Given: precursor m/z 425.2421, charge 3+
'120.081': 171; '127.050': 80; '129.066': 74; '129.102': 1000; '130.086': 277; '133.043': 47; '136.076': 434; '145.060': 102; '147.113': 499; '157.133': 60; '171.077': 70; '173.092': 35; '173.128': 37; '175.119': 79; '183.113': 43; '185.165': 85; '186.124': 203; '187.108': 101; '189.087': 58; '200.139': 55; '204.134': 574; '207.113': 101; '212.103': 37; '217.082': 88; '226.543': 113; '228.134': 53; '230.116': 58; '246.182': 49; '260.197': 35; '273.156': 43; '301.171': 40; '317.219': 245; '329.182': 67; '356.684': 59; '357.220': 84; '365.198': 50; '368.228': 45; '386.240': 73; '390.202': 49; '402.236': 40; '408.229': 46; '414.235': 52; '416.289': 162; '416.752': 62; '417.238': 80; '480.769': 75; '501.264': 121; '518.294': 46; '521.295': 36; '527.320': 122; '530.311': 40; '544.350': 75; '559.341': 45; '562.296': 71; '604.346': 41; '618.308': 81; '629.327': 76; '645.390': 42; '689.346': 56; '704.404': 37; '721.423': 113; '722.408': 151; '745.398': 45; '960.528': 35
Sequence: SGKLDQTQVIGK
Est. probability: 99%
Mods: none; Formula: C54H96N16O19; Error: +0.6 ppm; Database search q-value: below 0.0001; Taxon: Fervidobacterium pennivorans; Peptide ends: one end was not made by the enzyme; Stretches of unproven order: S1-G2
What each peak is:
127.050 → b2-H2O
129.102 → y1-H2O
130.086 → y1-NH3
145.060 → b2
147.113 → y1
186.124 → y2-H2O
187.108 → y2-NH3
204.134 → y2
273.156 → b3
317.219 → y3
329.182 → internal-TQV
356.684 → b7-H2O²⁺
368.228 → b4-H2O
386.240 → b4
414.235 → internal-GKLD
416.289 → y4
501.264 → b5
527.320 → y5-NH3
544.350 → y5
629.327 → b6
645.390 → y6

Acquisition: Material from Fervidobacterium pennivorans DSM 9078 was analysed. Proteins were proteolysed with trypsin. Instrument = Orbitrap Exploris 480.